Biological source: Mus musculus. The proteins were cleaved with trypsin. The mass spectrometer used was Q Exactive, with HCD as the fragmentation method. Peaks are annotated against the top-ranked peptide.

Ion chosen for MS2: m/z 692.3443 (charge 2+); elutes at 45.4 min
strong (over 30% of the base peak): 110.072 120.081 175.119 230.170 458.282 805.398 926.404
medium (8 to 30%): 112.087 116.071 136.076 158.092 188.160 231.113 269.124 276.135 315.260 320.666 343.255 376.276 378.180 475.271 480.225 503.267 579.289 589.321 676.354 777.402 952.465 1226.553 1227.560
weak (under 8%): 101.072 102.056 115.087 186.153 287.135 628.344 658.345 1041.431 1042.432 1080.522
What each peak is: {"y1+": 175.119, "y4+": 579.289, "y7+": 926.404, "y8+": 1041.431, "b1+": 343.255, "b2+": 458.282, "b3+": 589.321, "b4+": 676.354, "b5+": 805.398, "b6+": 952.465, "b7+": 1080.522, "y1-NH3+": 158.092, "y2-NH3+": 287.135, "b4-H2O+": 658.345, "a1+": 315.260, "a5+": 777.402, "int(FQ)": 276.135, "immonium Q": 101.072, "immonium E": 102.056, "immonium R-NH3": 112.087, "immonium F": 120.081, "whole tag": 230.170, "y8+ isotope": 1042.432}
Proposed sequence: [+229.1629]-LDMSEFQER 0.99
Mods: a TMT 6/10/11-plex tag on the N-terminus
Theoretical neutral mass: 1382.6703 Da
Precursor error: +2.7 ppm
Bonds covered: 8 of 8
Organism: Mus musculus
Neutral mass: 1382.674 Da
Stretches of unproven order: none